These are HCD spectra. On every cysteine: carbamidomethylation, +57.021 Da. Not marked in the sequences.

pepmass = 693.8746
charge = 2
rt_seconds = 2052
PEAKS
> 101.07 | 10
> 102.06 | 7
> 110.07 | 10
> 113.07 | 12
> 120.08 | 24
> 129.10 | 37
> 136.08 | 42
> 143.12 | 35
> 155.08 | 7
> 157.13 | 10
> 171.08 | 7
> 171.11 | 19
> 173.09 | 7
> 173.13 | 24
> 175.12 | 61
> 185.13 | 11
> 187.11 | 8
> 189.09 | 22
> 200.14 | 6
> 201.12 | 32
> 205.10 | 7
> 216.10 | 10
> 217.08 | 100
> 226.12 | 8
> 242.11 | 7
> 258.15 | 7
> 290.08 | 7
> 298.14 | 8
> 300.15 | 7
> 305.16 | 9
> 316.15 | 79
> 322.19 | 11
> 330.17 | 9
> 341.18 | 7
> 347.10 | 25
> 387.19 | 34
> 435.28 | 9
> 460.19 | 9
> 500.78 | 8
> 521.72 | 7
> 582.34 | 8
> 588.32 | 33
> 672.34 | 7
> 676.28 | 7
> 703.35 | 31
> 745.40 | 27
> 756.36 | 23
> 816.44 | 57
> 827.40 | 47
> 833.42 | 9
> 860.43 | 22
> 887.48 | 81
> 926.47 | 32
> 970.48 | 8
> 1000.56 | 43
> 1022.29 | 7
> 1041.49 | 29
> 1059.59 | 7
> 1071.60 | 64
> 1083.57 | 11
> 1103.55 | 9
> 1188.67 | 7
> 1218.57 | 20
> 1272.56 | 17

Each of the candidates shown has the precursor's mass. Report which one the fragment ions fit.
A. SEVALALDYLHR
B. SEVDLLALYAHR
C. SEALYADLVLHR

Answer A: SEVALALDYLHR.

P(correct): 0.99
Assignments:
m/z 175.12: y1
m/z 588.32: y4
m/z 703.35: y5
m/z 816.44: y6
m/z 887.48: y7
m/z 1000.56: y8
m/z 500.78: y8 2+
m/z 1071.60: y9
m/z 217.08: b2
m/z 316.15: b3
m/z 387.19: b4
m/z 298.14: b3-H2O
m/z 189.09: a2
m/z 143.12: internal VA-CO
m/z 157.13: internal AL-CO
m/z 171.11: internal VA
m/z 185.13: internal AL
m/z 300.15: internal EVA
m/z 102.06: Imm-E
m/z 110.07: Imm-H
m/z 136.08: Imm-Y